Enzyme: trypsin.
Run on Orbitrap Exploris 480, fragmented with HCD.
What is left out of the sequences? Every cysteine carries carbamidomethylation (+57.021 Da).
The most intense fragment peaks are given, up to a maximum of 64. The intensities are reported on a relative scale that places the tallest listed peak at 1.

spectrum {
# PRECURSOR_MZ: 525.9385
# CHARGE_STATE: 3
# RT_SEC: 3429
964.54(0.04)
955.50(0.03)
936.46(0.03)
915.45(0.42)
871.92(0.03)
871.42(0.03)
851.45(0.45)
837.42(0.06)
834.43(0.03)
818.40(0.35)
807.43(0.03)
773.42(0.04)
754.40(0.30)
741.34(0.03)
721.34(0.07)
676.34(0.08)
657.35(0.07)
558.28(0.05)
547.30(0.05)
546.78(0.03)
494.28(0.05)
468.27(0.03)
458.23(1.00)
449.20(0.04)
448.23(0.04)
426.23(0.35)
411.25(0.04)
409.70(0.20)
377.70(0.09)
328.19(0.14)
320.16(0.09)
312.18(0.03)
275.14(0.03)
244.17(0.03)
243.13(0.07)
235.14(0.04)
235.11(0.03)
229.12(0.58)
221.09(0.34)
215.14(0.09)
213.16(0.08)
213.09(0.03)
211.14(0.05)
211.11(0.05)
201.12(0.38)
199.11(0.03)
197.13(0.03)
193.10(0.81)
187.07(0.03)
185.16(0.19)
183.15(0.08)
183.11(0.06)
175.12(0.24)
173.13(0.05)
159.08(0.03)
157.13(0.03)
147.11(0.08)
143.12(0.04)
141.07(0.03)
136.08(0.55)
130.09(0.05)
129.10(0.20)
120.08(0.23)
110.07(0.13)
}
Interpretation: GYVEVLPPYM(ox)VHR, probability 0.99
Precursor mass error: +1.4 ppm
Share of listed intensity explained: 81%
Precursor neutral mass: 1574.794 Da
What each peak is:
110.07  Imm-H
136.08  Imm-Y
175.12  y1
183.15  internal LP-CO
185.16  internal VL-CO
193.10  a2
201.12  internal VE-CO
211.11  internal VE-H2O
211.14  internal LP
213.16  internal VL
221.09  b2
229.12  internal VE
312.18  y2
320.16  b3
328.19  internal VEV
377.70  y6-CH4SO²⁺
409.70  y6²⁺
411.25  y3
426.23  y7-CH4SO²⁺
449.20  b4
458.23  y7²⁺
494.28  y4-CH4SO
558.28  y4
657.35  y5-CH4SO
721.34  y5
741.34  internal PPYM(ox)VH
754.40  y6-CH4SO
818.40  y6
851.45  y7-CH4SO
915.45  y7
964.54  y8-CH4SO